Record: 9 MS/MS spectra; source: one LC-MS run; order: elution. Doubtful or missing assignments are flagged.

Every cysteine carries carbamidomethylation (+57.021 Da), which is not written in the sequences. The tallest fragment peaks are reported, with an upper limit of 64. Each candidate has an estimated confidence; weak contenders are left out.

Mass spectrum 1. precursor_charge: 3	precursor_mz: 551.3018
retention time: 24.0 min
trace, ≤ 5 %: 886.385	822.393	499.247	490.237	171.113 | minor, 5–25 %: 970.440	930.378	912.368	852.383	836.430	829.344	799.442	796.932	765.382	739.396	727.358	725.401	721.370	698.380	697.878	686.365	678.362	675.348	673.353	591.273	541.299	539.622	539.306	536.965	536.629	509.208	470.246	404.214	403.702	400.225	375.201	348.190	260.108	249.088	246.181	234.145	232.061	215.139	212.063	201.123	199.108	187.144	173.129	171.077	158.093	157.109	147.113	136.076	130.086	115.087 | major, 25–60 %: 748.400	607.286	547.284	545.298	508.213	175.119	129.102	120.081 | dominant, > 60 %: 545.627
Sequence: RTYSLGSALRPSTSR [almost certain]
Fragment annotation:
545.627 precursor-NH3^3
175.119 y1
547.284 y5
545.298 precursor-H2O^3
748.400 y14^2
836.430 b8
136.076 Imm-Y
739.396 b14^2
686.365 y6-NH3
678.362 b6
698.380 y13^2 M+1
697.878 y13^2
765.382 b7
799.442 y7-NH3
157.109 y1-H2O
400.225 y7-NH3^2
158.093 y1-NH3
490.237 b4-H2O

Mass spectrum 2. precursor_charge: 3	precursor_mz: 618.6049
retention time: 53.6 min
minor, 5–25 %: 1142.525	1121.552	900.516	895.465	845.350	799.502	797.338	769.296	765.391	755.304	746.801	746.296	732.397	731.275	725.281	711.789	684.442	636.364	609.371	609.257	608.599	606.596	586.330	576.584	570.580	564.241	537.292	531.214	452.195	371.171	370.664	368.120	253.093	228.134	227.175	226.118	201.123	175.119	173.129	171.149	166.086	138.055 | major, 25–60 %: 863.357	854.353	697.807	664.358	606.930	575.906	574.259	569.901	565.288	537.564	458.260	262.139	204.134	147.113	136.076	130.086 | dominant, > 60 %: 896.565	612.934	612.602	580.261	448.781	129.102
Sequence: DSGRDYVSQFEGSALGK plus a calcium ion in place of two protons (+37.947 Da), site not determined [less likely]
Fragment annotation:
612.934 precursor-NH3^3
129.102 y1-H2O
612.602 precursor-H2O^3
580.261 y16^3
147.113 y1
458.260 y5-NH3
130.086 y1-NH3
136.076 Imm-Y
863.357 b8-NH3
204.134 y2
854.353 b16^2
531.214 b5
769.296 b14^2
845.350 b16-H2O^2

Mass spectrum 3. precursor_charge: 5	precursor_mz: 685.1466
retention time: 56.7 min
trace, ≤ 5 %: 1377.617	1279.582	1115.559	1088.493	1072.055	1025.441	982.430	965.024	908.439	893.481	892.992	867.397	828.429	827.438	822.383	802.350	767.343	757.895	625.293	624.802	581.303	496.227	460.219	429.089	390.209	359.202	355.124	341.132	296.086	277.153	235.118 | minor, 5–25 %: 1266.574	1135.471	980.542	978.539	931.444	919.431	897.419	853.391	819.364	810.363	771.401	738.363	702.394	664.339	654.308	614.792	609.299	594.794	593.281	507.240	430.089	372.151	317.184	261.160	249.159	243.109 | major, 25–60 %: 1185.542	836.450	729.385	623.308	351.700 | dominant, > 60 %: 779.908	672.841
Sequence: NQELEDNVHISPN[Deamidated]GSIITIVGTRPSNHGTYR isolated at M+2 [more likely than not]
Fragment annotation:
779.908 y14^2
672.841 y12^2
623.308 y11^2
729.385 y13^2
836.450 y15^2
243.109 b2
372.151 b3
771.401 y14-NH3^2
931.444 y8
614.792 y11-NH3^2
594.794 y10^2
965.024 y18^2
1279.582 b11
827.438 y15-H2O^2
355.124 b3-NH3
892.992 y16^2

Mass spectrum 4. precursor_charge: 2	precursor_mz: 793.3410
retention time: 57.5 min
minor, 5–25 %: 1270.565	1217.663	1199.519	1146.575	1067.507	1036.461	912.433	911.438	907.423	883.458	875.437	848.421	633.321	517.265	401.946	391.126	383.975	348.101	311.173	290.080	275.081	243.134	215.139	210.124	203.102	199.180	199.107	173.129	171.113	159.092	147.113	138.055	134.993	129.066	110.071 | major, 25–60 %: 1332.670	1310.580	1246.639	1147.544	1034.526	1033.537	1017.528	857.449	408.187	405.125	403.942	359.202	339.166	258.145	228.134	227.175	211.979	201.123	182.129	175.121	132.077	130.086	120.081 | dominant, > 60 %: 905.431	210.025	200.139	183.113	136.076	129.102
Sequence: no confident match

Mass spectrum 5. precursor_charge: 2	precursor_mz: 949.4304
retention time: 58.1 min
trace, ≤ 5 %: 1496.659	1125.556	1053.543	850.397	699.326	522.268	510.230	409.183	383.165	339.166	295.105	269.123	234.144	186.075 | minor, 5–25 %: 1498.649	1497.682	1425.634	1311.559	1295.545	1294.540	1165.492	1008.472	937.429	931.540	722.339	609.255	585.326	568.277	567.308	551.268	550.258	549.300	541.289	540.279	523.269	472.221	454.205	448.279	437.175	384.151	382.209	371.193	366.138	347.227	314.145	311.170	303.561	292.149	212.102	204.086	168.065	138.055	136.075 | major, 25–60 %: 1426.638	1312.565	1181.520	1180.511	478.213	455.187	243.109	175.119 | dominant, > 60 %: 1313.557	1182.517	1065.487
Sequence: unidentified

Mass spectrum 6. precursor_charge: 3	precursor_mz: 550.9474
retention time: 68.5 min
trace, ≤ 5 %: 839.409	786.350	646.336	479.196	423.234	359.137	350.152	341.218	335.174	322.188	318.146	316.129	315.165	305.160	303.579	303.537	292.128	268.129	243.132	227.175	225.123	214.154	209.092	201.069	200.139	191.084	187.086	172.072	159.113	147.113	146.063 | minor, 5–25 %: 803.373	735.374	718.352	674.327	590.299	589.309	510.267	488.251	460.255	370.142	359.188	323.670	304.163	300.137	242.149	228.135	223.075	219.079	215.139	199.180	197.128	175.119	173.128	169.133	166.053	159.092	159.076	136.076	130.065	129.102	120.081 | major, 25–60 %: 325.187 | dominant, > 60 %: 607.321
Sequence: PVQYWEIQPSTFR [almost certain]
Fragment annotation:
607.321 y5
325.187 b3
803.373 b6
510.267 y4
488.251 b4
120.081 Imm-F
175.119 y1
197.128 b2
718.352 y6-NH3
169.133 a2
735.374 y6
228.135 int. VQ
674.327 b5
359.188 y6-H2O^2
304.163 y5^2
159.092 Imm-W
215.139 int. EI-CO
590.299 y5-NH3
242.149 int. IQ
589.309 y5-H2O
460.255 a4
136.076 Imm-Y
646.336 a5
423.234 y3
322.188 y2
316.129 int. WE
214.154 int. IQ-CO
200.139 int. VQ-CO
292.128 int. QY
243.132 int. EI
305.160 y2-NH3
786.350 b6-NH3
225.123 int. EI-H2O
350.152 int. YW

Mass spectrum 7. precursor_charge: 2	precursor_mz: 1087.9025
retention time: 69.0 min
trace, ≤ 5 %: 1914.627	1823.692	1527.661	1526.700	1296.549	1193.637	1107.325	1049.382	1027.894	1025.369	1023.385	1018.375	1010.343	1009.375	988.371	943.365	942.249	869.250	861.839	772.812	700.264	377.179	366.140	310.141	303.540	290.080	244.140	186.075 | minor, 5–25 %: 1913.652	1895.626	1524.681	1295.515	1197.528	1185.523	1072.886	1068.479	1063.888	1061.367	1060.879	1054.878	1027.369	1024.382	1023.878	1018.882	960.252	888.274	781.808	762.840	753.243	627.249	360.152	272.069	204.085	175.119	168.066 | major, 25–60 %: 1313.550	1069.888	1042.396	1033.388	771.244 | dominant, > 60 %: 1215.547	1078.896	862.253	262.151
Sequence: not identified

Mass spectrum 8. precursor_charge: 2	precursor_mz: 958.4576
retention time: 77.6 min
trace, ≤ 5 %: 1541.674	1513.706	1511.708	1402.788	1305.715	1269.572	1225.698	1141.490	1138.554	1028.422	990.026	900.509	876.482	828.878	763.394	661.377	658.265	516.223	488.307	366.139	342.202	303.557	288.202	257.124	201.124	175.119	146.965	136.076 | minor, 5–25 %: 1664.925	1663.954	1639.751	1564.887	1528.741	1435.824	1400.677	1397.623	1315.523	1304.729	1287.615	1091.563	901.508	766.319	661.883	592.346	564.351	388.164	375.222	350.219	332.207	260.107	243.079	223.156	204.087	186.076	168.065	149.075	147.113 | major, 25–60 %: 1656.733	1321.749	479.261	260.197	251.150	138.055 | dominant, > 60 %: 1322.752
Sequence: MQQQLDEYQELLDIK + a sodium ion in place of a proton (+21.982 Da) (site open) [highly likely]
Fragment annotation:
1656.733 b13
260.197 y2
147.113 y1
260.107 b2
1400.677 y11
1287.615 y10
1315.523 b10
388.164 b3
243.079 b2-NH3
1528.741 y12
375.222 y3
1511.708 y12-NH3
516.223 b4
136.076 Imm-Y
488.307 y4
1541.674 b12
342.202 int. LLD

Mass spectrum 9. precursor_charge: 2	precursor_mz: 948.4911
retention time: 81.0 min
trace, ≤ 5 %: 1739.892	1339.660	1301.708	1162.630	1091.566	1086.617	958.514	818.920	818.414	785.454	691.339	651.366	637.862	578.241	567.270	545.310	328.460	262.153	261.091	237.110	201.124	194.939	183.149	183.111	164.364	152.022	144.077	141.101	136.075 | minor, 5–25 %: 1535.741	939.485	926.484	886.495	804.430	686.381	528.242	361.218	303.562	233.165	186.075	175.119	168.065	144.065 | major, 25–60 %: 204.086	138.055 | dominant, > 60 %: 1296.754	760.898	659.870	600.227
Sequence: LFDSDPITVTVPVEVSR with a sodium ion in place of a proton (+21.982 Da) (unlocalised) [highly likely]
Fragment annotation:
600.227 b5
1296.754 y12
939.485 precursor-H2O^2
361.218 y3
175.119 y1
1535.741 b14
686.381 y6
233.165 a2
886.495 y8
818.920 y15^2 M+1
818.414 y15^2
201.124 int. TV
785.454 y7
1086.617 y10
183.111 int. TV-H2O
262.153 y2

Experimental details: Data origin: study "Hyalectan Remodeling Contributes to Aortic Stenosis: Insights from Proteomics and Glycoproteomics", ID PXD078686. The sample was obtained from Homo sapiens. Conditions of this sample: material: aortic valve leaflet; extract: 4 M guanidine hydrochloride extract (core matrisome), deglycosylated. Proteins were cut into peptides with trypsin. Run on Q Exactive HF, fragmented with HCD.